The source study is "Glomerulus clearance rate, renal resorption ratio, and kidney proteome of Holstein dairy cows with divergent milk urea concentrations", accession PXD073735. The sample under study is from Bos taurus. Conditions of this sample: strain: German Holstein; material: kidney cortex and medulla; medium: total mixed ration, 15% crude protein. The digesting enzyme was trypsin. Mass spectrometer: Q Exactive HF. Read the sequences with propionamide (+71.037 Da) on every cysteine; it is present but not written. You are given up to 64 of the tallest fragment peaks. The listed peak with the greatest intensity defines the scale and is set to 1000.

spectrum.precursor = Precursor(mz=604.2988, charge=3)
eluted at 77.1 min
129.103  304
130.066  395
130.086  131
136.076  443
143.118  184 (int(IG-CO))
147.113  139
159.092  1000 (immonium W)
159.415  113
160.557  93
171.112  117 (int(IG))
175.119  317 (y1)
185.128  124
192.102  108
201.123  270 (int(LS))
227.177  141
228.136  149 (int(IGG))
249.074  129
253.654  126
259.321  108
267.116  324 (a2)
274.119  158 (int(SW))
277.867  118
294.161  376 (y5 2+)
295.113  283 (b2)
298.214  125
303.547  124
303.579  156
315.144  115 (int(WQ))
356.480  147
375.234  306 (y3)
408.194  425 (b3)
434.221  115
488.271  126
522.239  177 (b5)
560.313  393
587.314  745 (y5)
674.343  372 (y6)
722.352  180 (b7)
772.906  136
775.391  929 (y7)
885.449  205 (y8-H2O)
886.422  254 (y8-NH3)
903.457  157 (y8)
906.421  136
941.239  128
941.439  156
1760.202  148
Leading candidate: M[+15.9949]FIGGLSWQTSPDSLR 99%
Modified residues: oxidation on M1
Molecular formula: C80H123N21O25S
Precursor mass error: +1.4 ppm
Share of listed intensity explained: 62%
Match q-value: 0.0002
Protein: Musashi RNA binding protein 2 (MSI2, A0A3Q1LVY4)
Protein's organism: Bos taurus
Measured neutral mass: 1809.875 Da
Order taken from the database: M1-F2, L6-S7, P12-D13, S14-L15